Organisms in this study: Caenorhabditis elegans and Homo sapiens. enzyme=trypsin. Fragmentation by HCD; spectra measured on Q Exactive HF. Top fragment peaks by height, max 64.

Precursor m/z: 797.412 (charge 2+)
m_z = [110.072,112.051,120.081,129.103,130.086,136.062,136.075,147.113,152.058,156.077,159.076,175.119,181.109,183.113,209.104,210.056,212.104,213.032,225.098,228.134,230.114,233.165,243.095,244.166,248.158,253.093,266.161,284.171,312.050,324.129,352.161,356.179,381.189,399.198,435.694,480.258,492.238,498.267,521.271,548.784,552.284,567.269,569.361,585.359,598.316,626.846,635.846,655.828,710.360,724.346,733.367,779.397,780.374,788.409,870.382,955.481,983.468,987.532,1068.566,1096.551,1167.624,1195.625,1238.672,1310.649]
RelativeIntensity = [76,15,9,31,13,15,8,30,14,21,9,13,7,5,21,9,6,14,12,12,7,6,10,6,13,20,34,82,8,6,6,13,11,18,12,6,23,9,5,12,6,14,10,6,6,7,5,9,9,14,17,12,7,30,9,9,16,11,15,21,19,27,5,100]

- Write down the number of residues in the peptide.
  13 residues in total.

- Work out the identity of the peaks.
  b11 1310.649; y2 284.171; imm. H 110.072; y2-18 266.161; y1-18 129.103; parent-18^2+ 788.409; y1 147.113; b10 1195.625; b8^2+ 492.238; b2 209.104; b9 1096.551; internal HD 253.093; a10 1167.624; y3 399.198; b8 983.468; y1-17 130.086; internal HD-28 225.098; b9^2+ 548.784; b7^2+ 435.694; y3-18 381.189; y4 498.267; b11^2+ 655.828; b7 870.382; imm. F 120.081; a2 181.109; y10-18^2+ 626.846; b10^2+ 598.316; b3 324.129; internal VDH 352.161; y4-18 480.258; y10^2+ 635.846

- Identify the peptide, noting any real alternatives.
  - AHDDRFQIIVDHK (confidence 98%)

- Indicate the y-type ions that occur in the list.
  y1, y2, y3, y4 and y10.

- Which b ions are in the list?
  b2, b3, b7, b8, b9, b10 and b11.

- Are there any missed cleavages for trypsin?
  1, on the C-terminal side of R5.